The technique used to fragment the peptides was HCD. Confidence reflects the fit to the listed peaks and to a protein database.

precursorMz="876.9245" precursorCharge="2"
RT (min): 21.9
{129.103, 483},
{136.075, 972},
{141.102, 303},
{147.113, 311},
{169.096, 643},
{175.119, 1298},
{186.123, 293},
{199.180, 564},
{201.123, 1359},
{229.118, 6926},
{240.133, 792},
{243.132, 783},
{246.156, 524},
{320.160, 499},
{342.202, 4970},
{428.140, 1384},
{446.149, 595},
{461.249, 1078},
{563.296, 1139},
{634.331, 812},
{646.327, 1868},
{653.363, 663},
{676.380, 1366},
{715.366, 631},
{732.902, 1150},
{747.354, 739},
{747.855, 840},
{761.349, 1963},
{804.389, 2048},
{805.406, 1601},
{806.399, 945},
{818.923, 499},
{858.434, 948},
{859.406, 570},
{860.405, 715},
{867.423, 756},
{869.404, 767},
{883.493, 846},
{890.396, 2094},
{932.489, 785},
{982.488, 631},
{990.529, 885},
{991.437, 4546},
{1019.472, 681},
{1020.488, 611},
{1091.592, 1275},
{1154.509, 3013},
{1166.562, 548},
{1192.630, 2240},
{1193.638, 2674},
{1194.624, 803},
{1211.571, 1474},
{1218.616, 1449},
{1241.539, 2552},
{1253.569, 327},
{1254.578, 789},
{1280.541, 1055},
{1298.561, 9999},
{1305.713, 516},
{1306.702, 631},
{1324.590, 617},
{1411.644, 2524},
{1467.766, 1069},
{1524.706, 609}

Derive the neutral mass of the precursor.
A neutral mass of 1751.834 Da follows from (m/z − 1.00728) × 2.

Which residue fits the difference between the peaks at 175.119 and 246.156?
The match is alanine (A): gap 71.037, residue mass 71.037.

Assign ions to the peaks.
175.12	y1
246.16	y2
461.25	y4
646.33	y6
761.35	y7
890.40	y8
991.44	y9
1154.51	y10
1241.54	y11
1298.56	y12
1411.64	y13
229.12	b2
342.20	b3
1280.54	y12-H2O
201.12	a2
243.13	internal EL
136.08	imm(Y)

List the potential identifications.
VELLGSYTEDNASQAR
Probability correct: 99%

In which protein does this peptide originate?
Eukaryotic translation initiation factor 3 subunit M (EIF3M, Q7L2H7), residues 186 to 201.

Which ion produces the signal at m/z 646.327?
Peak m/z 646.327 -> y6: the last 6 residues (NASQAR), charge 1+.

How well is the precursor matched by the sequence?
The theoretical value, m/z 876.9236, yields a relative error of +1.0 ppm.

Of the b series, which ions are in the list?
b2 and b3.